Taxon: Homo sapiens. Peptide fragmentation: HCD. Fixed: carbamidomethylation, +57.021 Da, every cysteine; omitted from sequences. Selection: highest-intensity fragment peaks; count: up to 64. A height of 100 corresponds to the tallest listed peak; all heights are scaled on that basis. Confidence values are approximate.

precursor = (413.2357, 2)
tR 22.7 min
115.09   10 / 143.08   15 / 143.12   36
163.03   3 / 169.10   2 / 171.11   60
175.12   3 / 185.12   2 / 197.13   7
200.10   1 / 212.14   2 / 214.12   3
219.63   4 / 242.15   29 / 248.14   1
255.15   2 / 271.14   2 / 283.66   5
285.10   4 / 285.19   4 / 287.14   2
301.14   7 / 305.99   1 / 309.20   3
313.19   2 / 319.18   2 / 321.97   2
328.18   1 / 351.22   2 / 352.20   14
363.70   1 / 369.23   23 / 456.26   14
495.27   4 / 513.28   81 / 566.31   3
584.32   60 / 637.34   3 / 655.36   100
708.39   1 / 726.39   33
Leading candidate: VAAAGSPPR [99%]
PTMs: none | Molecular formula: C35H60N12O11 | Monoisotopic mass: 824.4505 Da | Precursor mass error: +7.7 ppm | Share of listed intensity explained: 94% | Source protein: Cadherin-related family member 5 (CDHR5, Q9HBB8) | Observed mass: 824.457 Da
Ions assigned: {"115.09": "internal AA-CO", "143.08": "internal AA", "143.12": "a2", "171.11": "b2", "175.12": "y1", "200.10": "internal AAG", "214.12": "internal AAA", "219.63": "y4-H2O++", "242.15": "b3", "248.14": "y5-H2O++", "255.15": "y2-NH3", "271.14": "internal AAAG", "283.66": "y6-H2O++", "285.19": "a4", "287.14": "internal AAGS", "313.19": "b4", "319.18": "y7-H2O++", "328.18": "y7++", "351.22": "y3-H2O", "352.20": "b5-H2O", "363.70": "y8++", "369.23": "y3", "456.26": "y4", "495.27": "y5-H2O", "513.28": "y5", "566.31": "y6-H2O", "584.32": "y6", "637.34": "y7-H2O", "655.36": "y7", "708.39": "y8-H2O", "726.39": "y8"}